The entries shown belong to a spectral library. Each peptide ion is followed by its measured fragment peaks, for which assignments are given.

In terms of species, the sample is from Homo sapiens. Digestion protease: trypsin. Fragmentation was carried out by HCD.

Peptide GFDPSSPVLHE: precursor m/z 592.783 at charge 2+
[110.072,304] (H immonium)
[120.081,521] (F immonium)
[127.087,106]
[129.102,268]
[130.086,134]
[136.076,303]
[143.118,78]
[147.112,150]
[155.081,87]
[157.097,92]
[167.081,64]
[169.097,64]
[169.133,179]
[171.076,83]
[175.118,102]
[177.102,999] (a2)
[183.149,167]
[185.092,340]
[187.107,527]
[197.128,129]
[199.107,280]
[205.097,441] (b2)
[211.144,117]
[212.103,77]
[215.103,98]
[218.149,104]
[227.076,79]
[227.102,345]
[228.134,67]
[232.141,79]
[251.150,92]
[254.113,102]
[263.102,99]
[266.113,89]
[267.107,61] (y2-H2O)
[276.167,74]
[284.124,140]
[285.119,339] (y2)
[320.123,158] (b3)
[326.170,94]
[337.186,93]
[355.069,165]
[365.181,65]
[398.203,154] (y3)
[422.203,91]
[433.223,326] (y8++)
[441.196,84]
[625.330,61]
[630.319,195]
[631.323,244]
[681.356,204] (y6)
[696.351,80]
[718.389,87]
[743.384,468]
[768.386,184] (y7)
[780.888,101]
[800.424,141]
[801.430,219]
[826.410,64]
[858.412,159]
[865.439,468] (y8)
[873.385,62]
[882.462,157]
[980.461,102] (y9)
Match confidence: very high, 99%

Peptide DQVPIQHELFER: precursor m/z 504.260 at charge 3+
[101.071,144] (Q immonium)
[110.071,35] (H immonium)
[120.081,421] (F immonium)
[129.066,28]
[129.102,105]
[130.086,40]
[133.061,230]
[133.086,26]
[136.076,57]
[147.113,111]
[157.133,24]
[175.119,83] (y1)
[181.061,36]
[183.149,151] (int PI-CO)
[185.164,23]
[197.128,26] (int VP)
[198.087,35]
[199.071,33]
[209.055,32]
[211.144,58] (int PI)
[216.098,75] (a2)
[226.082,179] (b2-H2O)
[227.066,256] (b2-NH3)
[229.154,76]
[233.164,835] (int LF-CO)
[242.150,80] (int IQ)
[243.190,25]
[244.092,999] (b2)
[249.098,22]
[260.196,241]
[261.159,306] (int LF)
[263.102,21]
[304.161,38] (y2)
[339.166,42]
[339.202,59] (int PIQ)
[340.150,61]
[340.169,53]
[357.176,253]
[385.172,19]
[389.218,78]
[390.207,20] (y9+++)
[391.161,22]
[415.711,39] (y6++)
[433.203,28]
[451.230,35] (y3)
[468.261,30]
[470.735,63] (y7-H2O++)
[471.228,71] (y7-NH3++)
[486.274,466]
[487.258,516]
[492.215,37]
[536.280,31] (y8++)
[546.288,24]
[564.314,52] (y4)
[584.808,263] (y9++)
[634.343,39] (y10++)
[665.360,21]
[693.356,82] (y5)
[709.353,24]
[830.414,159] (y6)
[940.458,20] (y7-H2O)
[941.449,33] (y7-NH3)
[958.472,113] (y7)
[1071.555,36] (y8)
Match confidence: very high, 99%